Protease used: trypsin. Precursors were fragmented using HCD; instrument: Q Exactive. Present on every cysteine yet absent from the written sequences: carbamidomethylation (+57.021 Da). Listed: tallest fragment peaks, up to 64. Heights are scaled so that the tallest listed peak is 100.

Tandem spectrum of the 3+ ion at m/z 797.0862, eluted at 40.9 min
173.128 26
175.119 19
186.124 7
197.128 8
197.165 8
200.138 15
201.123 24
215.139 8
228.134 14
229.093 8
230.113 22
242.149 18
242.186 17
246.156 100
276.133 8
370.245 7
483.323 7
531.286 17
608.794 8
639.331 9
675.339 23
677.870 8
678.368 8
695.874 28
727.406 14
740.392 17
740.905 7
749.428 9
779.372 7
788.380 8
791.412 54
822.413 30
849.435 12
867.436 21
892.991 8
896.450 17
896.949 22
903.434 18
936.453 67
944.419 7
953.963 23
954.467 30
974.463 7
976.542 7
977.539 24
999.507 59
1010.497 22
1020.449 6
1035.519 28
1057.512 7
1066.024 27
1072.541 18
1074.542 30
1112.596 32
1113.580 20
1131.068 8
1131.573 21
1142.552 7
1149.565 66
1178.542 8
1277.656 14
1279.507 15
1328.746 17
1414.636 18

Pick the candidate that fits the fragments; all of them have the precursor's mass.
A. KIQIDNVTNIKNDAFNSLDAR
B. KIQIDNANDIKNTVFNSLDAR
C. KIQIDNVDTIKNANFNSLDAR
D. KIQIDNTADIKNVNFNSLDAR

Choice D, KIQIDNTADIKNVNFNSLDAR.

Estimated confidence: firm, 99%
Peak assignments: 173.128 internal SL-28 | 175.119 y1 | 201.123 internal SL | 242.149 internal IQ | 242.186 b2 | 246.156 y2 | 370.245 b3 | 483.323 b4 | 639.331 y11^2+ | 675.339 y6 | 677.870 b12^2+ | 678.368 b12^2+ 13C | 695.874 y12^2+ | 727.406 b13^2+ | 791.412 precursor-17^3+ | 822.413 y7 | 849.435 b15-17^2+ | 896.450 y16^2+ | 896.949 y16^2+ 13C | 936.453 y8 | 953.963 y17^2+ | 954.467 y17^2+ 13C | 999.507 b9 | 1010.497 y18^2+ | 1035.519 y9 | 1066.024 y19-17^2+ | 1072.541 b19^2+ | 1074.542 y19^2+ | 1112.596 b10 | 1131.068 y20^2+ | 1149.565 y10 | 1277.656 y11